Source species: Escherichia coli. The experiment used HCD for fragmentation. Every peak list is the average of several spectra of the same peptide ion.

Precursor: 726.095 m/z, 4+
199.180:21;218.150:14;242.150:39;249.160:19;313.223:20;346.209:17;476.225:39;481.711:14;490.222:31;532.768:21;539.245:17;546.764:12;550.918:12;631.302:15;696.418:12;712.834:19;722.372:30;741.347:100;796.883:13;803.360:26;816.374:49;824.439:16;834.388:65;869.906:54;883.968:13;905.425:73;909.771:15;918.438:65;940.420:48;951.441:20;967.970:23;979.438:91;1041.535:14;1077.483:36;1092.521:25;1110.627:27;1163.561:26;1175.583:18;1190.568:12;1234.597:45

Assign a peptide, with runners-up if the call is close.
SSGGARWNYLAAWGYALHHNNNDQAK
Estimated confidence: high

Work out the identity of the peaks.
218.150	y2
346.209	y3
803.360	y7
940.420	y8
1077.483	y9
539.245	y9 2+
1190.568	y10
631.302	y11 2+
712.834	y12 2+
741.347	y13 2+
834.388	y14 2+
869.906	y15 2+
905.425	y16 2+
909.771	y24 3+
816.374	b8
979.438	b9
490.222	b9 2+
1092.521	b10
546.764	b10 2+
1163.561	b11
1234.597	b12
481.711	b9-NH3 2+
951.441	a9

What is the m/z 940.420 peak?
m/z 940.420: y8, the last 8 residues (HNNNDQAK), charge 1+.